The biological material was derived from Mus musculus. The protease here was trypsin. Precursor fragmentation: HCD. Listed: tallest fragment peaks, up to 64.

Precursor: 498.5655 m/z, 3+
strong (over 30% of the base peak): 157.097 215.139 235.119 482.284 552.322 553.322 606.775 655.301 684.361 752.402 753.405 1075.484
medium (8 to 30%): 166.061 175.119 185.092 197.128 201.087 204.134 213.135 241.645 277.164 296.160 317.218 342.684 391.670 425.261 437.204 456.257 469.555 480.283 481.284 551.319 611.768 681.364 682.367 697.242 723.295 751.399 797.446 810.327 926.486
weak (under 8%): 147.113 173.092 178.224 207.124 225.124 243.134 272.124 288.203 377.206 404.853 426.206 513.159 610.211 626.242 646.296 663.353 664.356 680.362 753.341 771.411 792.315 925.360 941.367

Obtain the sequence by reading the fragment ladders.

Precursor m/z 498.5655, charge 3+, neutral mass 1492.675 Da.

The y series is read from the C-terminus and starts from water plus a proton (19.018):
y1 175.119: +156.101 = R
y2 288.203: +113.084 = L/I
y3 425.261: +137.058 = H
y4 482.284: +57.023 = G
y5 553.322: +71.038 = A
y6 684.361: +131.039 = M
y7 797.446: +113.085 = L/I
y8 926.486: +129.040 = E
y9 1075.484: +148.998 = C(+45.99)
Final y -> MH+: 418.20 = residues left unassigned

b fragments, read from the N-terminus, starting with one proton (1.007):
b2 185.092: +184.085 = possibly P + S
b? 697.242: +512.150 = residues left unassigned
b? 810.327: +113.085 = L/I
b? 941.367: +131.040 = M

Joining the ladders at b 185.092 and y 1075.484: 234.11 = possibly A + Y, or F + S, or H + P

Result: <184.085><234.11>C(+45.99)ELMAGHLR, incomplete where a mass is shown. Mass does not tell L from I, so L stands for either.

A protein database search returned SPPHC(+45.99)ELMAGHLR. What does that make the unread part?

184.085: SP, 184.085 by calculation
234.11: PH, 234.112 by calculation
The peptide's calculated mass is 1492.674 Da.

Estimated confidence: 0.99
Peaks accounted for:
- 157.10: a2
- 175.12: y1
- 185.09: b2
- 207.12: int PH-CO
- 213.14: y3++
- 235.12: int PH
- 241.65: y4++
- 277.16: y5++
- 288.20: y2
- 342.68: y6++
- 404.85: y10+++
- 425.26: y3
- 437.20: y11+++
- 469.56: y12+++
- 482.28: y4
- 513.16: int PHC(+45.99)E
- 553.32: y5
- 606.78: y10++
- 610.21: int PPHC(+45.99)E
- 626.24: int PHC(+45.99)EL
- 646.30: y11-H2O++
- 655.30: y11++
- 684.36: y6
- 697.24: b6
- 723.30: int PPHC(+45.99)EL
- 792.32: b7-H2O
- 797.45: y7
- 810.33: b7
- 926.49: y8
- 941.37: b8
- 1075.48: y9
Likely interfering peptide: EIAEAYLGK, 2+, precursor 497.27. Ions: y1 147.11, y2 204.13, b2 243.13, y3 317.22, y4 480.28, y5 551.32, y6 680.36, y7 751.40